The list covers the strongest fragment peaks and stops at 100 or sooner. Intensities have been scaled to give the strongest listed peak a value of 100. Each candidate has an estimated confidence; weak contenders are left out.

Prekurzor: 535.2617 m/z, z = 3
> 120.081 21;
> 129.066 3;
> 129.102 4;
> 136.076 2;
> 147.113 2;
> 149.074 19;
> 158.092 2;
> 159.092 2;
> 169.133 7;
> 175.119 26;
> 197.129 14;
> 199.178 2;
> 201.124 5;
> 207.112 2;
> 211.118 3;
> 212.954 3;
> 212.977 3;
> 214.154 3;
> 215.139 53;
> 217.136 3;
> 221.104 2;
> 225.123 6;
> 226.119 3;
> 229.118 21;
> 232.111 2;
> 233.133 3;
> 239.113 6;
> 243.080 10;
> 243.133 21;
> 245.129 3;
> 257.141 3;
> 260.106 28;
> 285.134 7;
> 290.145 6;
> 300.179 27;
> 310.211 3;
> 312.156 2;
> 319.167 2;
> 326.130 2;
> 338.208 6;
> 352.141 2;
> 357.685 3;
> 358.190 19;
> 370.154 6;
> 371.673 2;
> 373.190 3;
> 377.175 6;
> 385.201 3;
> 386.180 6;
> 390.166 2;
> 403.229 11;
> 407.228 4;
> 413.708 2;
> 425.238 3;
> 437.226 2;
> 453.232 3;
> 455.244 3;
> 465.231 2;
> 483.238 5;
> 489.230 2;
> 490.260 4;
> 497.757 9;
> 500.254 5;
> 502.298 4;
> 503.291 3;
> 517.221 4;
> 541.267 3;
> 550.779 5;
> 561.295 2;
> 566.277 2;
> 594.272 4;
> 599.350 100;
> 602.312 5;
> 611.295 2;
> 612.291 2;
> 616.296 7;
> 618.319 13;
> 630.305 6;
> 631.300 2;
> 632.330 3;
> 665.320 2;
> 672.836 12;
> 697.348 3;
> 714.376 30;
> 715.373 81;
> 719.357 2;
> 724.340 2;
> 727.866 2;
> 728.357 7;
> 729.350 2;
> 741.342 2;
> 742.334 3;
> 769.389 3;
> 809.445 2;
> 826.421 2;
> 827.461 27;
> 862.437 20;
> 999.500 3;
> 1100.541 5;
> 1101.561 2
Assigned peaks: {"y1": 175.119, "y2": 290.145, "y3": 377.175, "y4": 490.260, "y5": 561.295, "y6": 618.319, "y7": 715.373, "y7²⁺": 358.190, "y8": 862.437, "y9": 999.500, "y9²⁺": 500.254, "y10": 1100.541, "y10²⁺": 550.779, "y11²⁺": 616.296, "y12²⁺": 672.836, "b2": 260.106, "b3": 373.190, "b6": 742.334, "b6²⁺": 371.673, "y1-NH3": 158.092, "y13-H2O²⁺": 727.866, "y13-NH3²⁺": 728.357, "b2-NH3": 243.080, "a2": 232.111, "internal PGA": 226.119, "internal MTH-H2O": 352.141, "internal MTH": 370.154, "internal THF": 386.180, "internal IMTH": 483.238, "internal MTHF": 517.221, "imm. F": 120.081}
Candidate: MQIMTHFPGAISDR
Posterior probability: 0.99
Other candidates: none close
Mods: none | Formula: C69H110N20O20S2 | Calculated monoisotopic mass: 1602.7647 Da | Precursor error: -0.9 ppm | Bonds covered: 12 of 13 | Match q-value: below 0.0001 | Order not fixed by the main ion series: M1-Q2

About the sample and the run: The material is from Bos taurus. enzyme=trypsin. MS instrument: Q Exactive HF.